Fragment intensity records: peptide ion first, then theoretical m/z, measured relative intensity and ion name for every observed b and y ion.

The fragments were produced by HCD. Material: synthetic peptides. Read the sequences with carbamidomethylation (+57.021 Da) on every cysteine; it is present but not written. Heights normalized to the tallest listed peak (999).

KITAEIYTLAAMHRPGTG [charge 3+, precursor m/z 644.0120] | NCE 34
177.087	82	y2+
242.186	243	b2+
244.135	259	y5++
312.664	399	y6++
331.161	308	y4+
343.234	62	b3+
378.185	209	y7++
410.234	52	b7++
413.703	206	y8++
414.271	39	b4+
449.222	286	y9++
460.758	137	b8++
487.262	509	y5+
505.764	182	y10++
517.300	31	b9++
543.314	152	b5+
552.819	55	b10++
556.287	140	y11++
624.321	999	y6+
637.819	218	y12++
656.398	339	b6+
694.361	133	y13++
755.362	692	y7+
758.882	105	y14++
794.401	160	y15++
819.461	190	b7+
826.399	964	y8+
844.925	423	y16++
897.436	989	y9+
901.467	145	y17++
920.509	274	b8+
1010.520	307	y10+
1033.593	63	b9+
1111.568	323	y11+
1274.631	256	y12+

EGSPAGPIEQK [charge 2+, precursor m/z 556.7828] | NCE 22
147.113	57	y1+
187.071	26	b2+
274.103	126	b3+
275.171	64	y2+
404.214	99	y3+
420.235	999	y8++
442.193	39	b5+
463.751	178	y9++
492.261	13	y10++
499.215	18	b6+
517.298	9	y4+
614.351	168	y5+
671.372	422	y6+
709.352	16	b8+
742.409	82	y7+
838.394	20	b9+
839.462	334	y8+
926.494	20	y9+
966.453	18	b10+
983.516	10	y10+

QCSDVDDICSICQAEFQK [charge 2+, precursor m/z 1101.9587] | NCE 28
275.171	172	y2+
289.096	370	b2+
422.240	361	y3+
491.155	123	b4+
551.282	398	y4+
622.320	354	y5+
910.409	999	y7+
1023.493	122	y8+
1110.525	548	y9+
1270.555	910	y10+
1383.640	374	y11+
1498.667	143	y12+
1613.693	373	y13+

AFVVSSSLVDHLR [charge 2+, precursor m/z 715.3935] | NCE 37
175.119	365	y1+
219.113	999	b2+
288.203	51	y2+
318.181	371	b3+
425.262	553	y3+
540.289	79	y4+
639.357	212	y5+
752.441	81	y6+
839.473	103	y7+
926.505	289	y8+
1013.537	716	y9+
1112.606	528	y10+

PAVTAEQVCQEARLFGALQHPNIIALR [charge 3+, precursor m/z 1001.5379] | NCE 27
169.097	999	b2+
175.119	316	y1+
268.166	758	b3+
359.240	132	y3+
369.213	300	b4+
440.250	287	b5+
467.285	273	y8++
569.293	205	b6+
651.886	115	y12++
697.352	150	b7+
720.849	223	b13++
777.391	181	b14++
796.504	960	y7+
895.531	199	y16++
914.954	256	b17++
933.563	500	y8+
971.496	226	b18++
1035.526	183	b19++
1061.621	270	y9+
1104.097	550	y19++
1153.631	214	y20++
1282.182	351	y22++
1368.224	317	y24++

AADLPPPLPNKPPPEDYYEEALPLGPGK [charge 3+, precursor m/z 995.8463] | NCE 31
143.081	98	b2+
147.113	56	y1+
204.134	31	y2+
258.108	947	b3+
301.187	249	y3+
358.208	318	y4+
371.193	148	b4+
468.245	142	b5+
568.345	999	y6+
681.429	111	y7+
752.466	97	y8+
839.404	33	y15++
881.509	88	y9+
887.930	87	y16++
936.457	242	y17++
1010.552	156	y10+
1106.052	174	y20++
1162.594	52	y21++
1173.615	63	y11+
1209.597	43	b22++
1211.120	179	y22++
1259.647	389	y23++
1308.173	361	y24++
1336.678	72	y12+
1451.705	39	y13+
1871.906	84	y17+

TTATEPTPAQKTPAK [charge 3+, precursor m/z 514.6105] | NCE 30
147.113	491	y1+
203.103	574	b2+
315.203	133	y3+
375.187	90	b4+
420.751	496	y8++
519.801	841	y10++
584.322	180	y11++
614.314	304	b12++
634.846	382	y12++
670.364	999	y13++
840.494	396	y8+
1038.594	259	y10+